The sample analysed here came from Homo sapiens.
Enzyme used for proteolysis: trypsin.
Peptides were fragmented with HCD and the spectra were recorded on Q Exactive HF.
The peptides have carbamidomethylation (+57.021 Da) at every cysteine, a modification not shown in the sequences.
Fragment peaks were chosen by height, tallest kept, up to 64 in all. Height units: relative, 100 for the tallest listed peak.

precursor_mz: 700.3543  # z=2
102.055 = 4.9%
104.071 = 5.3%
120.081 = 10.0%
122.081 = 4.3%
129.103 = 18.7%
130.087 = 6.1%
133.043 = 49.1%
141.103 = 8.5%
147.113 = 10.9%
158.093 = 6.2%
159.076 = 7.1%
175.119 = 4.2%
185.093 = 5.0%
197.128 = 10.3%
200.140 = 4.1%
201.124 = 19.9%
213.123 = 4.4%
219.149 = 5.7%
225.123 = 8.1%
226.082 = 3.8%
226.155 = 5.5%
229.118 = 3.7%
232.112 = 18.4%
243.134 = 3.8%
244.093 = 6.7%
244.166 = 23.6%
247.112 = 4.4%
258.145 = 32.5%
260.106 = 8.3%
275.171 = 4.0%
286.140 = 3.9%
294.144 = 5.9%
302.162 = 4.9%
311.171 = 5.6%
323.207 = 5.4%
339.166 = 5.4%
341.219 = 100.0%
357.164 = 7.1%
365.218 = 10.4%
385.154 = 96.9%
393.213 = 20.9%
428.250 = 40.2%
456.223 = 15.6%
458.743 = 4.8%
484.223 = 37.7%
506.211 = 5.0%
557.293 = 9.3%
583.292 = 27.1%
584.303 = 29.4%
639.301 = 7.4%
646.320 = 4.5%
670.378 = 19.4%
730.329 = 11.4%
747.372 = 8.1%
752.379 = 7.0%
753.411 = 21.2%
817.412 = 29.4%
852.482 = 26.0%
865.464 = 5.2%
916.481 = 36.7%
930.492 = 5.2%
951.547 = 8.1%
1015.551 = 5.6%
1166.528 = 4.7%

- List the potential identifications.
  (pyro)-QICVVM(ox)LESPPK - 99%

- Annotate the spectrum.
  147.113 -> y1, 244.166 -> y2, 341.219 -> y3, 428.250 -> y4, 557.293 -> y5, 670.378 -> y6, 817.412 -> y7, 916.481 -> y8, 458.743 -> y8++, 1015.551 -> y9, 225.123 -> b2, 385.154 -> b3, 484.223 -> b4, 583.292 -> b5, 730.329 -> b6, 129.103 -> y1-H2O, 130.087 -> y1-NH3, 226.155 -> y2-H2O, 323.207 -> y3-H2O, 753.411 -> y7-CH4SO, 852.482 -> y8-CH4SO, 951.547 -> y9-CH4SO, 197.128 -> a2, 185.093 -> SP internal, 232.112 -> CV-CO internal, 243.134 -> LE internal, 247.112 -> VM(ox) internal, 260.106 -> CV internal, 506.211 -> CVVM(ox) internal, 102.055 -> immonium E, 133.043 -> immonium C(cam)

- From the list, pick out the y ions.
  y1, y2, y3, y4, y5, y6, y7, y8 and y9.